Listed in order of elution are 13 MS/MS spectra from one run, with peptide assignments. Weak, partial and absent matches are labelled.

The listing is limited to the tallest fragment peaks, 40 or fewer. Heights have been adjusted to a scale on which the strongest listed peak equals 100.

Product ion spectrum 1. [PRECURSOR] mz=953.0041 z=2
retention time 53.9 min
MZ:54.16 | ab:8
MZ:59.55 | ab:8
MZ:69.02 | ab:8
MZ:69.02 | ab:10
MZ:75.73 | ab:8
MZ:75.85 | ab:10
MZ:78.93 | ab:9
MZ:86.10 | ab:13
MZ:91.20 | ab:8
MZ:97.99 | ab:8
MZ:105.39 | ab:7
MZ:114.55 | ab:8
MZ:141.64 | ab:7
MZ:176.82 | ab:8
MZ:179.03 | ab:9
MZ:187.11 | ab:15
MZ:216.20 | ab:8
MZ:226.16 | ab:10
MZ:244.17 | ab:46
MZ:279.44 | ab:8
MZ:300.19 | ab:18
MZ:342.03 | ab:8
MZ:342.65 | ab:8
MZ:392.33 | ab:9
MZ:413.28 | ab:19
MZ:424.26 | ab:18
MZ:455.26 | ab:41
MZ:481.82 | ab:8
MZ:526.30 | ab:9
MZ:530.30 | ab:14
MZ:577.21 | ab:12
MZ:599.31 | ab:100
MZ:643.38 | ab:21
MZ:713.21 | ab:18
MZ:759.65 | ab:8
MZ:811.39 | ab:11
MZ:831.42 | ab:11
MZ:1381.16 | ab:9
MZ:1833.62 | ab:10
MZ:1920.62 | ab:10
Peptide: SVILMSHLGRPDGSPNPK
Match probability: 0.90
Mods: none
Calculated monoisotopic mass: 1903.9938 Da
Matched intensity: 54%
Bond coverage: 7 of 17
Source protein: Phosphoglycerate kinase (CNAG_03358, J9VQN8)
Annotation: 244.17 -> y2, 455.26 -> y4, 599.31 -> y6, 811.39 -> y8, 187.11 -> b2, 300.19 -> b3, 413.28 -> b4, 831.42 -> b16++, 226.16 -> y2-H2O, 526.30 -> b5-H2O, 424.26 -> internal LGRP, 86.10 -> imm. L/I

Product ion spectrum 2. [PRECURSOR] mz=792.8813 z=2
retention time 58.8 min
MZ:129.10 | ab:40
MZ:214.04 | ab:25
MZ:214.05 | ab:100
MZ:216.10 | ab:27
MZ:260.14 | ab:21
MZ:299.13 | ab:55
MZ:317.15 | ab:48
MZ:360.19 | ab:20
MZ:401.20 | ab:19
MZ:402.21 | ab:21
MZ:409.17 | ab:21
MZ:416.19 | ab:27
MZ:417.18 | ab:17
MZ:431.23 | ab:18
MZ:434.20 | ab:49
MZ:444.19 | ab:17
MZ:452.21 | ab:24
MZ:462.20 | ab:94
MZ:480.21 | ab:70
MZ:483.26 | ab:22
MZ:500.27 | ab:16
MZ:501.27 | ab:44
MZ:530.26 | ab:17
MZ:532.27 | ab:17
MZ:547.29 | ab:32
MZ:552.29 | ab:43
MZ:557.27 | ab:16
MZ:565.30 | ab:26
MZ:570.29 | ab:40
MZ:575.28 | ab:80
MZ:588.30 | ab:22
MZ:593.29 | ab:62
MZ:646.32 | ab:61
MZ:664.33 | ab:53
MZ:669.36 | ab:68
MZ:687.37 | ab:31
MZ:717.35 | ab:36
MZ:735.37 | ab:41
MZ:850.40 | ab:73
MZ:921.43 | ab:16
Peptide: SGATYLAAPSGSIM(ox)DK
Match probability: 0.90
Mods: oxidation on M14
Calculated monoisotopic mass: 1583.7501 Da
Matched intensity: 54%
Bond coverage: 7 of 15
Source protein: Bifunctional purine biosynthesis protein ADE16 (ADE16, J9VJP1)
Annotation: 409.17 -> y3, 850.40 -> y8, 921.43 -> y9, 216.10 -> b3, 317.15 -> b4, 480.21 -> b5, 593.29 -> b6, 664.33 -> b7, 735.37 -> b8, 129.10 -> y1-H2O, 452.21 -> y9-H2O++, 299.13 -> b4-H2O, 462.20 -> b5-H2O, 575.28 -> b6-H2O, 646.32 -> b7-H2O, 717.35 -> b8-H2O, 565.30 -> a6

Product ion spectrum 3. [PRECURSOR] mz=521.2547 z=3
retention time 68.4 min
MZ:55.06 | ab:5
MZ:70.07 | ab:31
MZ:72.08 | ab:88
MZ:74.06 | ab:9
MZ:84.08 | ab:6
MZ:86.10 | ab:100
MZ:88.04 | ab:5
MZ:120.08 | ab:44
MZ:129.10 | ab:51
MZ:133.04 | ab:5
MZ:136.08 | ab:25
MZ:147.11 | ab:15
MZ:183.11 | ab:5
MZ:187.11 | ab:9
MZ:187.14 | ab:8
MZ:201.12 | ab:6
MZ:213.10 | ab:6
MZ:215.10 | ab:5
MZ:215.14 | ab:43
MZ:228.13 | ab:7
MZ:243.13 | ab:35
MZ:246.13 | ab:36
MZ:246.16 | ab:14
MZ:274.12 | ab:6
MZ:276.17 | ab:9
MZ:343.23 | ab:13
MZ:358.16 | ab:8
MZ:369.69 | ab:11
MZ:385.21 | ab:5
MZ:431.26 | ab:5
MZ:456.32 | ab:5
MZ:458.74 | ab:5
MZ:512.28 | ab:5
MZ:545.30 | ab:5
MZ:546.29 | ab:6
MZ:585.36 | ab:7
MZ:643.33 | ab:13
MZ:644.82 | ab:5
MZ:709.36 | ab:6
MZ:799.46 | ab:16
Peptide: C(cam)IGDVTFGPM(ox)LAHK
Match probability: 0.90
Mods: carbamidomethylation on C1 and oxidation on M10
Calculated monoisotopic mass: 1560.7429 Da
Matched intensity: 64%
Bond coverage: 4 of 13
Source protein: Dihydrolipoyl dehydrogenase (CNAG_07004, J9VKA9)
Annotation: 147.11 -> y1, 74.06 -> y1++, 385.21 -> y7++, 458.74 -> y8++, 644.82 -> y12++, 274.12 -> b2, 129.10 -> y1-H2O, 133.04 -> a1, 246.13 -> a2, 183.11 -> internal VT-H2O, 187.11 -> internal DV-CO, 201.12 -> internal VT, 215.10 -> internal DV, 70.07 -> imm. P, 72.08 -> imm. V, 84.08 -> imm. K-NH3, 86.10 -> imm. L/I, 88.04 -> imm. D, 120.08 -> imm. F

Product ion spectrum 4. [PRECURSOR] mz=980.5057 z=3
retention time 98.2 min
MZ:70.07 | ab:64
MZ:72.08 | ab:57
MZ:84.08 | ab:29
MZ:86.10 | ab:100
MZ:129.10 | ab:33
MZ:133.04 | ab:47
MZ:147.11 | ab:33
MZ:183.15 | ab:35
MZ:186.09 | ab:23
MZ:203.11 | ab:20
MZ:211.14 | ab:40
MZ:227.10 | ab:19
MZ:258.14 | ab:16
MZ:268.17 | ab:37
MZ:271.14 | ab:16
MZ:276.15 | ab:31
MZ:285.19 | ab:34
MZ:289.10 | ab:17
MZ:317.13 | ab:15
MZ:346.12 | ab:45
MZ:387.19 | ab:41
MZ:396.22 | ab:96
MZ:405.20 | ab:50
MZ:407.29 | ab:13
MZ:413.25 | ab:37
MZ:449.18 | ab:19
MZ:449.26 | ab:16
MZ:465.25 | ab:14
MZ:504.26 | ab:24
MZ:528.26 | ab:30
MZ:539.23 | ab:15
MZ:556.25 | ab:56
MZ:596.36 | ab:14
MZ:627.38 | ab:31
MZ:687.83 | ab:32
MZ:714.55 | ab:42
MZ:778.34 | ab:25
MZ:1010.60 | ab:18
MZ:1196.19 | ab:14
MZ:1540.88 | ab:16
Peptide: KATLNVGNVLPIGQC(cam)PEGTIVC(cam)NVEEK
Match probability: 0.90
Mods: carbamidomethylation on C15 and carbamidomethylation on C22
Calculated monoisotopic mass: 2938.4892 Da
Matched intensity: 78%
Bond coverage: 9 of 26
Source protein: Large subunit ribosomal protein L8 (CNAG_05232, J9VJ71)
Annotation: 147.11 -> y1, 276.15 -> y2, 405.20 -> y3, 504.26 -> y4, 778.34 -> y6, 687.83 -> y12++, 627.38 -> b6, 449.26 -> b9++, 1010.60 -> b10, 129.10 -> y1-H2O, 258.14 -> y2-H2O, 387.19 -> y3-H2O, 183.15 -> internal LP-CO, 186.09 -> internal GQ, 211.14 -> internal LP, 227.10 -> internal PE, 268.17 -> internal PIG, 271.14 -> internal NVG, 289.10 -> internal QC(cam), 346.12 -> internal GQC(cam), 396.22 -> internal PIGQ, 556.25 -> internal PIGQC(cam), 70.07 -> imm. P, 72.08 -> imm. V, 84.08 -> imm. K-NH3, 86.10 -> imm. L/I, 133.04 -> imm. C(cam)

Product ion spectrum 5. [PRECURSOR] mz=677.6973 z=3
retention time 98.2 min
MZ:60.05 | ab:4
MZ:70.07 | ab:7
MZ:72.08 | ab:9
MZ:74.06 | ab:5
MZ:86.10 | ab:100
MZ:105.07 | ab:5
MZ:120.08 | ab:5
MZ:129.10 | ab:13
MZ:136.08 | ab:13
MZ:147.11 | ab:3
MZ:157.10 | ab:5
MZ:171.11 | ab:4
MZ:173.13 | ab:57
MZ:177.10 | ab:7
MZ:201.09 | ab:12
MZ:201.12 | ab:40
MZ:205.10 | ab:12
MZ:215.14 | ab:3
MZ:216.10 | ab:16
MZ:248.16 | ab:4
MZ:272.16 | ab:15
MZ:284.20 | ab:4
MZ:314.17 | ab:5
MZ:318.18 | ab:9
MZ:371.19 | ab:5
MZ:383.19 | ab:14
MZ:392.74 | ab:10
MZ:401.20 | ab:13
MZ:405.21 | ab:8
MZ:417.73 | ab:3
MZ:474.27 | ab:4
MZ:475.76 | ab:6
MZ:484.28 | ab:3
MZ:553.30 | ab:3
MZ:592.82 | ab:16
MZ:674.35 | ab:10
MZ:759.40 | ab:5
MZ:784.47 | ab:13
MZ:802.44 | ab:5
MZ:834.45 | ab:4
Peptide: SIAELGIYPAVDPLDSKSR
Match probability: 0.90
Mods: none
Calculated monoisotopic mass: 2030.0684 Da
Matched intensity: 71%
Bond coverage: 7 of 18
Source protein: ATP synthase subunit beta (CNAG_05918, J9VPP7)
Annotation: 802.44 -> y7, 592.82 -> y11++, 674.35 -> y12++, 759.40 -> y14++, 201.12 -> b2, 272.16 -> b3, 401.20 -> b4, 383.19 -> b4-H2O, 553.30 -> b6-H2O, 60.05 -> a1, 173.13 -> a2, 171.11 -> internal LG, 201.09 -> internal AE, 284.20 -> internal LGI, 314.17 -> internal IAE, 371.19 -> internal AELG, 70.07 -> imm. P, 72.08 -> imm. V, 86.10 -> imm. L/I, 136.08 -> imm. Y

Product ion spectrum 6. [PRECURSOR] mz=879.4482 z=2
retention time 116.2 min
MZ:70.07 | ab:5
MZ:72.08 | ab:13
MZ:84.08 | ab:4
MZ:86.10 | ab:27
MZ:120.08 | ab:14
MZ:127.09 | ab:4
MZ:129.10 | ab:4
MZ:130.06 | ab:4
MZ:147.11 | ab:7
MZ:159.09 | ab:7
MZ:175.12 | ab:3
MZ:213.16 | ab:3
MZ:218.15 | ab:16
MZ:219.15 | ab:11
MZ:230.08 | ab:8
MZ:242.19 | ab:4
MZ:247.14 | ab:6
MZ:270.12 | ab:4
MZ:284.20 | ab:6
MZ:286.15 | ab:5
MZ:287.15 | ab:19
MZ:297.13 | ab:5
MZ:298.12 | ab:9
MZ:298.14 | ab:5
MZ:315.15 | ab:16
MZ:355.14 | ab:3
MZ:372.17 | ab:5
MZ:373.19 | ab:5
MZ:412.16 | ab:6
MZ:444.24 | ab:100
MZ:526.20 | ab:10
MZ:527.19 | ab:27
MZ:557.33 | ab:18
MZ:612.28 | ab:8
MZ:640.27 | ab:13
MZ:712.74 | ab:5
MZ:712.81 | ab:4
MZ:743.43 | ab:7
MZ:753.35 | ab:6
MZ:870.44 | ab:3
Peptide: QWGGDIINMSVIPEAK
Match probability: 0.90
Mods: none
Calculated monoisotopic mass: 1756.8818 Da
Matched intensity: 81%
Bond coverage: 7 of 15
Source protein: S-methyl-5'-thioadenosine phosphorylase (CNAG_00165, J9VDD8)
Annotation: 147.11 -> y1, 218.15 -> y2, 444.24 -> y4, 557.33 -> y5, 743.43 -> y7, 315.15 -> b2, 372.17 -> b3, 129.10 -> y1-H2O, 297.13 -> b2-H2O, 298.12 -> b2-NH3, 355.14 -> b3-NH3, 412.16 -> b4-NH3, 526.20 -> b5-H2O, 527.19 -> b5-NH3, 640.27 -> b6-NH3, 753.35 -> b7-NH3, 287.15 -> a2, 870.44 -> prec-H2O++, 213.16 -> internal VI, 230.08 -> internal GGD, 298.14 -> internal PEA, 70.07 -> imm. P, 72.08 -> imm. V, 84.08 -> imm. K-NH3, 86.10 -> imm. L/I, 159.09 -> imm. W

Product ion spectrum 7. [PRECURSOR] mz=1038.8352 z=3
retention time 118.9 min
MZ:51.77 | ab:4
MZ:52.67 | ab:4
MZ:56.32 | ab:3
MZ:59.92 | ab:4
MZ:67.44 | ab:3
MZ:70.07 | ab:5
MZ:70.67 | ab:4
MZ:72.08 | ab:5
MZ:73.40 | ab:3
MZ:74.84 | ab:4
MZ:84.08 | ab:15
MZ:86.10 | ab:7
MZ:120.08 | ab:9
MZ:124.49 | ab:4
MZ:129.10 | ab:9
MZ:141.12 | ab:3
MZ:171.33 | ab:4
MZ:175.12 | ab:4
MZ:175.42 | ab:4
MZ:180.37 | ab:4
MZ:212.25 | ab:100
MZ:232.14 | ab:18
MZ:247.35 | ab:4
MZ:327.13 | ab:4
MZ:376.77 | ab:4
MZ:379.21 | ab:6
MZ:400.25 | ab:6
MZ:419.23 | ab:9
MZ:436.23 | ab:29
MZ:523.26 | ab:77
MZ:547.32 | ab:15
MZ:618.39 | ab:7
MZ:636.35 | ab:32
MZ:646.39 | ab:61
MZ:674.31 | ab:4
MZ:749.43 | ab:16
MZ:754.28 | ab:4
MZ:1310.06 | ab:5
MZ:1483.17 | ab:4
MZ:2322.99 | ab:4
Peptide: KVTAFVPNDGC(cam)LNFTDENDEVLISGFGR
Match probability: 0.90
Mods: carbamidomethylation on C11
Calculated monoisotopic mass: 3113.4764 Da
Matched intensity: 64%
Bond coverage: 10 of 27
Source protein: Small subunit ribosomal protein S23 (CNAG_03127, J9VPE0)
Annotation: 175.12 -> y1, 232.14 -> y2, 379.21 -> y3, 436.23 -> y4, 523.26 -> y5, 636.35 -> y6, 749.43 -> y7, 400.25 -> b4, 547.32 -> b5, 646.39 -> b6, 618.39 -> a6, 327.13 -> internal PND, 419.23 -> internal VTAF, 70.07 -> imm. P, 72.08 -> imm. V, 84.08 -> imm. K-NH3, 86.10 -> imm. L/I, 120.08 -> imm. F

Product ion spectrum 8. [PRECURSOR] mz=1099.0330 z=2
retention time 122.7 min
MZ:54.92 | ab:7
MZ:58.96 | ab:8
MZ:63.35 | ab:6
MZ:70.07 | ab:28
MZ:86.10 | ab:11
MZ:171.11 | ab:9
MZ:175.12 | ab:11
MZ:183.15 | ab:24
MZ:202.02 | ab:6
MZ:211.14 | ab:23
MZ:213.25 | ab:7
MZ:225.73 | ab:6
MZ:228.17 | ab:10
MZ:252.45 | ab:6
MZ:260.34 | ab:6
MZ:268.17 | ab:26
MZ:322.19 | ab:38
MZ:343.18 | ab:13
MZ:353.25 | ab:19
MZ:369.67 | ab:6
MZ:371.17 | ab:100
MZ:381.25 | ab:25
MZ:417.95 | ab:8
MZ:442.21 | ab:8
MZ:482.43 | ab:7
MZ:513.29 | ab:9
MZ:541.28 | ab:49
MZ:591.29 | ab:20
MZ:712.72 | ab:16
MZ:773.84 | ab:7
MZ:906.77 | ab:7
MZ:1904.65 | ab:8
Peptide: VAPIC(cam)PNIGFVYSGMGPDFR
Match probability: 0.90
Mods: carbamidomethylation on C5
Calculated monoisotopic mass: 2196.0496 Da
Matched intensity: 75%
Bond coverage: 7 of 19
Source protein: Proteasome subunit alpha type (CNAG_03941, J9VJ64)
Annotation: 175.12 -> y1, 322.19 -> y2, 591.29 -> y5, 171.11 -> b2, 268.17 -> b3, 381.25 -> b4, 541.28 -> b5, 353.25 -> a4, 513.29 -> a5, 183.15 -> internal PI-CO, 211.14 -> internal PI, 371.17 -> internal PIC(cam), 442.21 -> internal APIC(cam), 70.07 -> imm. P, 86.10 -> imm. L/I

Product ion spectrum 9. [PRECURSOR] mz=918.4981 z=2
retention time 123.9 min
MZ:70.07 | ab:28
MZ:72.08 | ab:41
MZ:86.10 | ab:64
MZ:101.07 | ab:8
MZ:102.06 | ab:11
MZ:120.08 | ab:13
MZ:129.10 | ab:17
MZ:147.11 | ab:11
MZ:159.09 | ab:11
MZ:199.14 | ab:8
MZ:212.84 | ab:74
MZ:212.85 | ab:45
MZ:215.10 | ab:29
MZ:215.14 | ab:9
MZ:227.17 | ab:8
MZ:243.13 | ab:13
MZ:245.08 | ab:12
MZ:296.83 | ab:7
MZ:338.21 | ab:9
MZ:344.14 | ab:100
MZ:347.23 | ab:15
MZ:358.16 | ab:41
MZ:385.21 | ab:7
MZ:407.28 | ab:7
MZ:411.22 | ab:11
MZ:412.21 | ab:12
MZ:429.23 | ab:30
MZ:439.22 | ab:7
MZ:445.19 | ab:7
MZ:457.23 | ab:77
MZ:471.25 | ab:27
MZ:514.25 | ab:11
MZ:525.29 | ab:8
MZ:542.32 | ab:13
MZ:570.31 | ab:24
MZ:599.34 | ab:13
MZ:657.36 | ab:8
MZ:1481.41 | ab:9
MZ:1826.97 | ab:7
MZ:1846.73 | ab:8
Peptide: VDEILGPINEVYFTVK
Match probability: 0.90
Mods: none
Calculated monoisotopic mass: 1834.9717 Da
Matched intensity: 70%
Bond coverage: 7 of 15
Source protein: H/ACA ribonucleoprotein complex subunit (CNAG_04259, J9VWL8)
Annotation: 147.11 -> y1, 347.23 -> y3, 657.36 -> y5, 215.10 -> b2, 344.14 -> b3, 457.23 -> b4, 570.31 -> b5, 129.10 -> y1-H2O, 439.22 -> b4-H2O, 429.23 -> a4, 542.32 -> a5, 215.14 -> internal EI-CO, 227.17 -> internal IL, 243.13 -> internal EI, 245.08 -> internal DE, 358.16 -> internal DEI, 471.25 -> internal DEIL, 70.07 -> imm. P, 72.08 -> imm. V, 86.10 -> imm. L/I, 102.06 -> imm. E, 120.08 -> imm. F

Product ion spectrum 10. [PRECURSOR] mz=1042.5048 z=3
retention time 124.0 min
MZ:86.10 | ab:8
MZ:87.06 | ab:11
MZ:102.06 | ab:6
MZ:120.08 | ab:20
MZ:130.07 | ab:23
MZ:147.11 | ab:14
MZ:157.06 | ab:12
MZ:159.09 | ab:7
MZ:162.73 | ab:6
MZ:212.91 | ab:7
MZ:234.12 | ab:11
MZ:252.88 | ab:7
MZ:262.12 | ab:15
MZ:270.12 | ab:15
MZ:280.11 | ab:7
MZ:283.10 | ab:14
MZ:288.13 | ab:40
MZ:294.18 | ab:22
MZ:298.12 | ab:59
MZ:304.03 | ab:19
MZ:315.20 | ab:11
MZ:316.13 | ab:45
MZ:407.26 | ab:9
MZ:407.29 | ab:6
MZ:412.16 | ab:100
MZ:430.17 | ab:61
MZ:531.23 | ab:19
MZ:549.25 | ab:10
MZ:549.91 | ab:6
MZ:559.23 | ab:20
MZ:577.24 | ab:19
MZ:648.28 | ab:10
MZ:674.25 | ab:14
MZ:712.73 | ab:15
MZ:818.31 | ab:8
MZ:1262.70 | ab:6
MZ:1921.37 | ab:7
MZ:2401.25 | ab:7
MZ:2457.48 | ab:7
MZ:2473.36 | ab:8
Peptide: EWNFDGSSTNQAPADNSDVFLRPVAIFK
Match probability: 0.60
Annotation: 147.11 -> y1, 294.18 -> y2, 407.26 -> y3, 316.13 -> b2, 430.17 -> b3, 577.24 -> b4, 298.12 -> b2-H2O, 412.16 -> b3-H2O, 559.23 -> b4-H2O, 674.25 -> b5-H2O, 818.31 -> b7-H2O, 102.06 -> a1, 288.13 -> a2, 549.25 -> a4, 234.12 -> internal NF-CO, 262.12 -> internal NF, 86.10 -> imm. L/I, 87.06 -> imm. N, 120.08 -> imm. F, 159.09 -> imm. W

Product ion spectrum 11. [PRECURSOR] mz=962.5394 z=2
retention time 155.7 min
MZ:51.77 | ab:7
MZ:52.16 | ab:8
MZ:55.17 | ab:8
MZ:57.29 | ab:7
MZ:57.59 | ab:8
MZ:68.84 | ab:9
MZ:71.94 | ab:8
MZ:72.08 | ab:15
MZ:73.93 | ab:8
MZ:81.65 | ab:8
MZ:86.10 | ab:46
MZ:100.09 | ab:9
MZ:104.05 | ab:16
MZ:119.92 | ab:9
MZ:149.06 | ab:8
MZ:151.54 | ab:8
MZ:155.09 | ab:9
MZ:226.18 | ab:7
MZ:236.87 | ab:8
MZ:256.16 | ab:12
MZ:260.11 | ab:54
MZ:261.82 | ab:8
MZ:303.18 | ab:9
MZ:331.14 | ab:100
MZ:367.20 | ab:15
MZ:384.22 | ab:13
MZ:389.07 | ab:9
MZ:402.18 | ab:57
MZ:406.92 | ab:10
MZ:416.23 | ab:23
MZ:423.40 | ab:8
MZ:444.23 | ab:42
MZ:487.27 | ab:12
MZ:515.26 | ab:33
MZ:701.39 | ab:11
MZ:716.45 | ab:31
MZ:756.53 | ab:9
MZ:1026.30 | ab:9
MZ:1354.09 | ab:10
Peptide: MQAIAPNLTALVGELVGAR
Match probability: 0.90
Mods: none
Calculated monoisotopic mass: 1923.0612 Da
Matched intensity: 57%
Bond coverage: 6 of 18
Source protein: Nucleolar protein 58 (CNAG_05976, J9VP81)
Annotation: 303.18 -> y3, 701.39 -> y7, 260.11 -> b2, 331.14 -> b3, 444.23 -> b4, 515.26 -> b5, 416.23 -> a4, 487.27 -> a5, 256.16 -> internal AIA, 384.22 -> internal QAIA, 72.08 -> imm. V, 86.10 -> imm. L/I, 104.05 -> imm. M

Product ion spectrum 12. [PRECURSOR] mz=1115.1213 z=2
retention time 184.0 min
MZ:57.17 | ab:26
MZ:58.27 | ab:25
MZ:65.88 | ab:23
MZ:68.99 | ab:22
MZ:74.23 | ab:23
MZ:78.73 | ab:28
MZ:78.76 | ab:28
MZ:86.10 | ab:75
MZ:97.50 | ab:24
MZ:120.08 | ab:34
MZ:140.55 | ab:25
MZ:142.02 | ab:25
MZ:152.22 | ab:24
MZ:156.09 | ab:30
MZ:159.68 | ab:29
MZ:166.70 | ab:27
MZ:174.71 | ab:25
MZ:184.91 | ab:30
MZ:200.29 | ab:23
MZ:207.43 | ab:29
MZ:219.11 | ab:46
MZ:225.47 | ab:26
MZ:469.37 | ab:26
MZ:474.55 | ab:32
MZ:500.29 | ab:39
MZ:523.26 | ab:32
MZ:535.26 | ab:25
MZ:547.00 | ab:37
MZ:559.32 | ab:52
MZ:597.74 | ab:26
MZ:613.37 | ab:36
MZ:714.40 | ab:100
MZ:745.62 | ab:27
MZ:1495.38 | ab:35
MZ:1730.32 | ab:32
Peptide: FAIPAINVTSSSVVNAVLEAAR
Match probability: 0.60
Annotation: 559.32 -> y5, 219.11 -> b2, 500.29 -> b5, 613.37 -> b6, 86.10 -> imm. L/I, 120.08 -> imm. F

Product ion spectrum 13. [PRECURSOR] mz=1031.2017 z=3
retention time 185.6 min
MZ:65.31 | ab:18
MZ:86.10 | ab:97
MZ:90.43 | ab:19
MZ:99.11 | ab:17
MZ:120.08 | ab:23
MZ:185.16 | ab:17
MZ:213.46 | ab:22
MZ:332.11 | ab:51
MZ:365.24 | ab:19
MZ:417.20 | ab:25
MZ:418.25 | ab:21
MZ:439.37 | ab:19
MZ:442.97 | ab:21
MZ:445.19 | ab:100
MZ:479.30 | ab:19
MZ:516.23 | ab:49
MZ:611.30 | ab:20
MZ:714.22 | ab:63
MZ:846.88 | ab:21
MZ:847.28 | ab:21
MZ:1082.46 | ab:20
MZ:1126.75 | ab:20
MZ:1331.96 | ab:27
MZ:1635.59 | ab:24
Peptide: (ac)-SSDLADVGLIGLAVMGQNLILNM(ox)NDKGFK
Match probability: 0.30
Lower-ranked matches: (ac)-SSDLADVGLIGLAVM(ox)GQNLILNMNDKGFK (prob. 0.30)
Annotation (first sequence): 479.30 -> y4, 332.11 -> b3, 445.19 -> b4, 516.23 -> b5, 417.20 -> a4, 86.10 -> imm. L/I, 120.08 -> imm. F

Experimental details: The sample is from Cryptococcus neoformans VNI. The study asks how combined iron and copper exposure changes the cytoplasmic proteome of two clinical isolates of Cryptococcus neoformans var. grubii VNI with high and low pathogenicity. Each isolate was grown in minimal medium with or without 50 µM iron plus 500 µM copper, in four biological replicates, and the conditions were compared by label-free quantitative proteomics. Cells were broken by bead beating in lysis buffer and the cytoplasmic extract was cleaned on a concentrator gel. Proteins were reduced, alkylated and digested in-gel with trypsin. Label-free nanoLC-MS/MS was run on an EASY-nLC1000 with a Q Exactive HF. Sample details: strain: clinical isolate 2807 (VNI); material: cytoplasmic protein extract of yeast cells; medium: minimal medium. Digest: trypsin. Data acquired on Q Exactive HF.